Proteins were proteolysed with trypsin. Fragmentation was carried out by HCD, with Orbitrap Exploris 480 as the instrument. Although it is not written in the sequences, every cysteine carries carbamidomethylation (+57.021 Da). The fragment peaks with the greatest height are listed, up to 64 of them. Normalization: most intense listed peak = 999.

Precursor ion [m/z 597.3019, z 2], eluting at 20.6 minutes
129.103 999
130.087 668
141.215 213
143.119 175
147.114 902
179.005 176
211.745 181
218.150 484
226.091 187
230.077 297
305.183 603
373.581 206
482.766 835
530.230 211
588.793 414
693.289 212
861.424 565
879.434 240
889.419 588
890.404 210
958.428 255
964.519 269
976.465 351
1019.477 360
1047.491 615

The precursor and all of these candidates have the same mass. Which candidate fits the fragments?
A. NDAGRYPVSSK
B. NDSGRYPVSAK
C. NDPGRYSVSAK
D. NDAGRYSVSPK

B, sequence NDSGRYPVSAK. Count the b and y ions that match: 5 for A, 11 for B, 9 for C and 5 for D.

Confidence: near certain
Peak assignments: y1 at 147.11; y2 at 218.15; y3 at 305.18; y9 at 964.52; y9^2 at 482.77; b2 at 230.08; b5 at 530.23; b6 at 693.29; b8 at 889.42; b9 at 976.47; b10 at 1047.49; y1-H2O at 129.10; y1-NH3 at 130.09; b9-H2O at 958.43; a8 at 861.42; p-NH3^2 at 588.79